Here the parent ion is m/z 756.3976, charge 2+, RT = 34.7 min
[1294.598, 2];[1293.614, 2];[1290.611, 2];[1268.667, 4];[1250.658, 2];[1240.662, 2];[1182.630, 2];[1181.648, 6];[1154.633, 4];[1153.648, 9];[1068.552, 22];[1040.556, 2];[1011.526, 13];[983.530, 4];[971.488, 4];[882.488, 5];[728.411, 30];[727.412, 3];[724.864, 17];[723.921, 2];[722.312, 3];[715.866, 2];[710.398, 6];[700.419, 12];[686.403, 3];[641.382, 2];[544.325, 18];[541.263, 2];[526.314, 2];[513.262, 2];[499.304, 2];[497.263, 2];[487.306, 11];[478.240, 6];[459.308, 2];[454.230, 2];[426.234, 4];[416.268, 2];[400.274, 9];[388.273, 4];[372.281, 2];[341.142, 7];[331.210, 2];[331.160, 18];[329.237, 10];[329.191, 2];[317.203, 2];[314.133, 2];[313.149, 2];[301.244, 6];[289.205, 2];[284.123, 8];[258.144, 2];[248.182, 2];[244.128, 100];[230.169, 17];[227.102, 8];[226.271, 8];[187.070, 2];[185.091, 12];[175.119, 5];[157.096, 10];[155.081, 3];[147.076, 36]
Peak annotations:
y1 147.076
y2 244.128
y3 331.160
b1 329.237
b2 400.274
b3 487.306
b4 544.325
b5 641.382
b6 728.411
b8 882.488
b9 1011.526
b10 1068.552
b12 1268.667
y2-NH3 227.102
y3-H2O 313.149
y3-NH3 314.133
y4-H2O 426.234
b4-H2O 526.314
b6-H2O 710.398
b12-H2O 1250.658
a1 301.244
a2 372.281
a3 459.308
a6 700.419
a9 983.530
a10 1040.556
a12 1240.662
internal GP 155.081
internal PS-CO 157.096
internal PS 185.091
internal GE 187.070
internal GIS 258.144
internal PGE 284.123
internal PGEG 341.142
internal PGEGI 454.230
internal PGEGIS 541.263
cleaved tag 230.169
Sequence: [+229.1629]-VASGPSPGEGISPQ (prob. 0.99)
Modified residues: a TMT 6/10/11-plex tag on the N-terminus
Molecular formula: C62[13C]4H107N16[15N]O23
Monoisotopic mass: 1510.7830 Da
Precursor error: -1.6 ppm
Cleavages seen: 12 of 13
Taxon: Homo sapiens
Measured neutral mass: 1510.781 Da
Peptide ends: one end was not made by the enzyme

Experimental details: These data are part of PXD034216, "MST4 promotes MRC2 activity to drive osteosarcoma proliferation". Taxon: Homo sapiens. Recorded for this sample: strain: SaOS-2; material: osteosarcoma cells; tmt mix: MST4 overexpression and empty vector control, three replicates each. The sample was digested using trypsin. Acquisition details: instrument Orbitrap Fusion, fragmentation HCD.